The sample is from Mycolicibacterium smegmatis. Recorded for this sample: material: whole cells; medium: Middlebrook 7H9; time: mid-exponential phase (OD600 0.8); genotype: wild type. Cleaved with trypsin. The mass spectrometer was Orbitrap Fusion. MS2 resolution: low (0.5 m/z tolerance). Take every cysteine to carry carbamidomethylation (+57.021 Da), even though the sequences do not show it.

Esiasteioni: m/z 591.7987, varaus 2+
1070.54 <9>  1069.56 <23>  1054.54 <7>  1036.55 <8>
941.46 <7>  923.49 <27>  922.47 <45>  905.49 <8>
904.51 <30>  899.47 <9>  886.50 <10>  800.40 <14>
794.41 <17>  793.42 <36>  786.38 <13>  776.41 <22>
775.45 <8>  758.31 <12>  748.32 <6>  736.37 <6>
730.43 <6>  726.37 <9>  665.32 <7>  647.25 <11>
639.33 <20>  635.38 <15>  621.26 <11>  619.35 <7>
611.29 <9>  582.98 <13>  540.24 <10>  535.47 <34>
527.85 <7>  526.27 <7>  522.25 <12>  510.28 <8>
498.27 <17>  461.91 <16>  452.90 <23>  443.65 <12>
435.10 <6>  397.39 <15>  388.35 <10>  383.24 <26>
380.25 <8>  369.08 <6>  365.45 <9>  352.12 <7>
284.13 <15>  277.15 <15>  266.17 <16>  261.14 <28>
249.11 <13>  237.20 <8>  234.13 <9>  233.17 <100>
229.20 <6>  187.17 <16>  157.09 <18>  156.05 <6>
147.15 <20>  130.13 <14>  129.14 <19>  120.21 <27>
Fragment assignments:
ion	m/z
a2+	233.17
y8+	922.47
y7+	793.42
y9++	535.47
b2+	261.14
imm(F)	120.21
y8+ M+1	923.49
y3+	383.24
y9+	1069.56
y7-NH3+	776.41
y1+	147.15
y1-H2O+	129.14
y7+ M+1	794.41
y4+	498.27
y8++	461.91
y2-H2O+	266.17
y7++	397.39
y5+	635.38
y2+	284.13
b7+	800.40
prec-H2O++	582.98
b8+	899.47
y9+ M+1	1070.54
y7-H2O+	775.45
b9+	1036.55
y9-H2O++	526.27
y6+	736.37
Proposed sequence: IFEGTHDVHK
How sure: confident
Lower-ranked matches: none in contention
Mods: none; Elemental formula: C53H79N15O16; Calculated monoisotopic mass: 1181.5829 Da; Mass error: -0.1 ppm; Explained intensity: 60%